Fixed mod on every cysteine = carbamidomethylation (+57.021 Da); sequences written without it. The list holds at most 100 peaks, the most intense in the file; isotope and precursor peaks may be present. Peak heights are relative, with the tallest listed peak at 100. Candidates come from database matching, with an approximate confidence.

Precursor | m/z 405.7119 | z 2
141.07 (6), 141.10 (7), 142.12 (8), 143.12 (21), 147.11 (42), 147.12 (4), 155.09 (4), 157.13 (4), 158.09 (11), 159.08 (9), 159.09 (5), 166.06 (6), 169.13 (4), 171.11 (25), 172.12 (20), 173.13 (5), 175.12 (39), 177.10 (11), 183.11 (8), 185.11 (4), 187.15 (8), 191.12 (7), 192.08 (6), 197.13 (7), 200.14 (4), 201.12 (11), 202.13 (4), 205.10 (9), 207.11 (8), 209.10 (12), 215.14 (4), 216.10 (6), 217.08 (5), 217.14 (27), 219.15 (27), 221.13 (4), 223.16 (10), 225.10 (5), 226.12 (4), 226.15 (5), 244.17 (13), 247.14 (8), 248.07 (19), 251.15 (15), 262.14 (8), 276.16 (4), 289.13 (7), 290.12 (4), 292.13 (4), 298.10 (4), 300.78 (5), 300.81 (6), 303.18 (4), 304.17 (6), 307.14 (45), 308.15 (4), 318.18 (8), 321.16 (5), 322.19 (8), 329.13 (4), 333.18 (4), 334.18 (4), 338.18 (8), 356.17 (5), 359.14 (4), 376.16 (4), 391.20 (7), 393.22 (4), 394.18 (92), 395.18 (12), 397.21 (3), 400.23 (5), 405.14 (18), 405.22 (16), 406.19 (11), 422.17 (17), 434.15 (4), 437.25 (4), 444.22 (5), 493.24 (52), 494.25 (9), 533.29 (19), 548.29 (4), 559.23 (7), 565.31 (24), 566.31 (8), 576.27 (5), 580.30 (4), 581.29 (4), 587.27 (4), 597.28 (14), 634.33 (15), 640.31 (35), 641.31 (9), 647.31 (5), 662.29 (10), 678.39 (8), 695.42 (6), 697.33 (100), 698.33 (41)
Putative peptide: LGFVSCK, probability 99%
Precursor mass error: -1.6 ppm; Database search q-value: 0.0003; Source protein: Tyrosine--tRNA ligase, cytoplasmic (Yars1, Q4KM49); Observed mass: 809.409 Da
Fragment assignments:
* 143.12 = a2
* 147.11 = y1
* 171.11 = b2
* 289.13 = y2-H2O
* 290.12 = y2-NH3
* 304.17 = internal GFV
* 307.14 = y2
* 308.15 = y2 isotope
* 318.18 = b3
* 334.18 = internal FVS
* 376.16 = y3-H2O
* 391.20 = internal GFVS
* 394.18 = y3
* 395.18 = y3 isotope
* 493.24 = y4
* 494.25 = y4 isotope
* 640.31 = y5
* 641.31 = y5 isotope
* 697.33 = y6
* 698.33 = y6 isotope

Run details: Sample origin: Rattus norvegicus. Recorded for this sample: strain: Sprague-Dawley; material: liver; treatment: disulfiram; dose: 100 mg/kg body weight; medium: standard diet; time: 12 weeks. Proteins were proteolysed with trypsin. MS2 spectra: HCD, acquired on Q Exactive.